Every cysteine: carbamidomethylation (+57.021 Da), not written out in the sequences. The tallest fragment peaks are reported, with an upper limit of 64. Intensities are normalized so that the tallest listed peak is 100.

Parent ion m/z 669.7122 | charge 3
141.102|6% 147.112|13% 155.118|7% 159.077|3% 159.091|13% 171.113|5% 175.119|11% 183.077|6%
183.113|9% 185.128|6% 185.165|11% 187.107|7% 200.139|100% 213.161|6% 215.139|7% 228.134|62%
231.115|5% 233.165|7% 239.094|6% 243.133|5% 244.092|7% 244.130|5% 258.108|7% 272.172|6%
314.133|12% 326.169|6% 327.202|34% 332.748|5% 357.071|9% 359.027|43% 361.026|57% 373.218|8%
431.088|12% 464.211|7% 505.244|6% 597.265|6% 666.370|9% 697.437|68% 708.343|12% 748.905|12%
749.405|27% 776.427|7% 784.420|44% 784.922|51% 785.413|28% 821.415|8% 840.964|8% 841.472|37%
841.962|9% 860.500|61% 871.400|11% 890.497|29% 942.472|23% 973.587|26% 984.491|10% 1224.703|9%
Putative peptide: NIVIAGGGTGGHIYPGIAIAR [90%]
PTMs: none
Calculated mass: 2006.1061 Da
Share of listed intensity explained: 53%
Cleavages seen: 8 of 20
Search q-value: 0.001
Neutral mass: 2006.115 Da
Ion assignments:
159.077  internal-GT
171.113  internal-GI
175.119  y1
185.128  internal-IA
185.165  internal-IV-CO
200.139  a2
213.161  internal-IV
228.134  b2
327.202  b3
697.437  y7
748.905  y16(2+)
784.420  y17(2+)
784.922  y17(2+) 13C
840.964  y18(2+)
860.500  y8
890.497  y19(2+)
973.587  y9

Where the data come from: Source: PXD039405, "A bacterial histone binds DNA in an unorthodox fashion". The sample: organism: Bdellovibrio bacteriovorus; material: cells; extract: whole cell extract; method: Q Exactive, HCD, 120 min gradient. Enzyme: trypsin. Fragment ions were generated by HCD.